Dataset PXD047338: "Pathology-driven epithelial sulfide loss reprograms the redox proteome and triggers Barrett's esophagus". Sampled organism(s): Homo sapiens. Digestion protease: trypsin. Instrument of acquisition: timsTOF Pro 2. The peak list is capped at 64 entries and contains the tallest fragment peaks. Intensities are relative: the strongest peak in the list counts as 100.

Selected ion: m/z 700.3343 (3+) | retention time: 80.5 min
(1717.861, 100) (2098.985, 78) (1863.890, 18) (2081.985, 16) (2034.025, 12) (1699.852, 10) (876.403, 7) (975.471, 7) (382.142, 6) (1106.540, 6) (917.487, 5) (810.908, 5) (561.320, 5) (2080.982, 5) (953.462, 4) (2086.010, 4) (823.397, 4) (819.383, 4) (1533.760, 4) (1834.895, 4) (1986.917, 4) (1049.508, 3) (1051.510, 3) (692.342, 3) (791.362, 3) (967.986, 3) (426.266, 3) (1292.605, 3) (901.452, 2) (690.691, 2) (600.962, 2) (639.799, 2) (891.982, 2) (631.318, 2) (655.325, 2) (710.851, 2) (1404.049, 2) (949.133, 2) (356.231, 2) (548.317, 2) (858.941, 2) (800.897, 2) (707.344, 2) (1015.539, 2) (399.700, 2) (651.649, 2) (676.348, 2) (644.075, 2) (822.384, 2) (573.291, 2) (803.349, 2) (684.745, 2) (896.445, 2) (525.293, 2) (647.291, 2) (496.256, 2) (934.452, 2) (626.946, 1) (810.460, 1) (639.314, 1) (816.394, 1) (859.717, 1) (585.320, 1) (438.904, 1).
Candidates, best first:
  FSM(ox)PSLKGEGPEFDVN(deam)LSK (0.85)
  other (0.15)
Mods: oxidation on M3 and deamidation on N16 | Formula: C93H143N21O32S | Monoisotopic mass: 2097.9929 Da | Mass error: -5.6 ppm | Matched intensity: 60% | Backbone bonds with an ion: 10 of 18 | Protein: Neuroblast differentiation-associated protein AHNAK (AHNAK, Q09666) | Location: 1006-1024 | Taxon: Homo sapiens | Residues whose order the peaks leave open: F1-M3, G8-E9, P11-F13, N16-K19
Assignments: y16 (1717.861), precursor (2098.985), y16-H2O (1699.852), b9-H2O (975.471), b3 (382.142), y10 (1106.540), y15(2+) (810.908), y5 (561.320), b15(2+) (819.383), y14 (1533.760), y9 (1049.508), y12 (1292.605), y13(2+) (710.851), y6 (676.348), y16(3+) (573.291), y8-H2O (934.452)